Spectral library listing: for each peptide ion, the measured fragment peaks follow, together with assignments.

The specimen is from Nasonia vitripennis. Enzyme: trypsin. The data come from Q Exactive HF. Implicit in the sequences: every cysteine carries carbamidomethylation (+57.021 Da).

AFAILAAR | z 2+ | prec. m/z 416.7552
70.066 45
72.081 24
84.045 7
84.081 14
86.097 90 immonium L/I
101.071 8
110.071 7
120.081 86 immonium F
129.102 17
130.086 8
136.076 9
143.118 8
147.112 18
157.133 15
159.091 10
175.118 35 y1
183.113 8
187.144 100
191.117 86 a2
200.139 11
201.122 21
214.633 8
215.138 16
219.112 46 b2
290.148 20 b3
303.035 9
310.181 55
310.639 8
317.192 15 y3
319.151 45
346.631 18
355.144 44
428.261 38
430.276 47 y4
435.273 9
522.303 16
543.359 28 y5
602.335 8
614.396 42 y6
619.354 40
Probability correct: 99%